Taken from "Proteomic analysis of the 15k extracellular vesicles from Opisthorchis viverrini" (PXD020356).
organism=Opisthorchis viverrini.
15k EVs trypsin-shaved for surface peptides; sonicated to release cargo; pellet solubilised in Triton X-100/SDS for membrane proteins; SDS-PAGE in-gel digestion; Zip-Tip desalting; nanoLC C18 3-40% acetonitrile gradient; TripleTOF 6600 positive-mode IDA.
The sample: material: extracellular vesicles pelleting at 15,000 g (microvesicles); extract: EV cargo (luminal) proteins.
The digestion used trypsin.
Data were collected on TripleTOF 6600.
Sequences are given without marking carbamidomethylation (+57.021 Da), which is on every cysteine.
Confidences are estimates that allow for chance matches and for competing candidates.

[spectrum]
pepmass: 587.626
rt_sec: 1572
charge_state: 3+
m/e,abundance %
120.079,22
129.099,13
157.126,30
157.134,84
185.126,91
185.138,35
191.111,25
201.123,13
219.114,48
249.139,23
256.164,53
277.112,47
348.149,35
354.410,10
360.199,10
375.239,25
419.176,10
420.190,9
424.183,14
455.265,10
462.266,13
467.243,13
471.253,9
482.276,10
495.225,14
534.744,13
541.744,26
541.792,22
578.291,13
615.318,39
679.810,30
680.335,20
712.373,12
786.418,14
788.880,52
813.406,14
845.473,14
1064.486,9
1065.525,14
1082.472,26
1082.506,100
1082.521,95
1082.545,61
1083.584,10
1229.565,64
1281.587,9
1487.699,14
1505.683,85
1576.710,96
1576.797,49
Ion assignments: 249.139 -> y4++, 712.373 -> y6, 813.406 -> y7, 1082.521 -> y10, 1229.565 -> y11, 679.810 -> y12++, 1505.683 -> y13, 1576.710 -> y14, 788.880 -> y14++, 185.126 -> b2, 256.164 -> b3, 129.099 -> y1-H2O, 1064.486 -> y10-H2O, 1487.699 -> y13-H2O, 157.134 -> a2, 348.149 -> AFE internal, 424.183 -> FEF internal, 120.079 -> Imm-F
Putative peptide: ALAFEFPGDTNTHNVK, probability 0.90
Modifications: none | Matched intensity: 51% | From protein: Glycosyl hydrolase, family 31 (X801_01528, A0A1S8X760) | Protein positions: 455-470